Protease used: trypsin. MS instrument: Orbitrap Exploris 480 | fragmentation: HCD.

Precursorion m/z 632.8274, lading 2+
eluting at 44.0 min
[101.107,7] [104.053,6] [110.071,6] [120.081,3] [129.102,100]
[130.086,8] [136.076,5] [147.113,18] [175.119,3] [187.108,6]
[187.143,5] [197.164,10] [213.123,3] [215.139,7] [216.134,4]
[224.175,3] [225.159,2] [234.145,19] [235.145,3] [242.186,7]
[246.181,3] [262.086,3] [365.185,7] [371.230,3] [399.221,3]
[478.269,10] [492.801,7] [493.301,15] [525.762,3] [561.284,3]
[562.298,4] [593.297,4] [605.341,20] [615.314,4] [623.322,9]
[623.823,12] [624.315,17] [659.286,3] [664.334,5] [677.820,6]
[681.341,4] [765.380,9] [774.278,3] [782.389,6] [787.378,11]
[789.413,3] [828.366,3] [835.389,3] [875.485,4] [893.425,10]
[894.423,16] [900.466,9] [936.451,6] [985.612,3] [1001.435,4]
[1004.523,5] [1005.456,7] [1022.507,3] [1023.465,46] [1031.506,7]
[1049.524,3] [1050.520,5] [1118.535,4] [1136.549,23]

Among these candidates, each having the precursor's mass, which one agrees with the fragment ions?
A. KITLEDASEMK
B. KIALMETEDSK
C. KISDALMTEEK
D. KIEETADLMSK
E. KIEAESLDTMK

Answer: D
Matched b and y ions by option: 5 for A, 7 for B, 6 for C, 16 for D and 7 for E.

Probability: 0.99
Fragment annotation: 129.102 [y1-18]; 1023.465 [y9]; 1136.549 [y10]; 234.145 [y2]; 147.113 [y1]; 624.315 [p-17^2]; 894.423 [y8]; 623.823 [p-18^2]; 787.378 [b7]; 478.269 [y4]; 765.380 [y7]; 900.466 [b8]; 130.086 [y1-17]; 101.107 [a1]; 1031.506 [b9]; 242.186 [b2]; 1005.456 [y9-18]; 365.185 [y3]; 104.053 [immonium M]; 664.334 [y6]; 216.134 [y2-18]; 1118.535 [b10]; 593.297 [y5]; 371.230 [b3]; 224.175 [b2-18]; 225.159 [b2-17]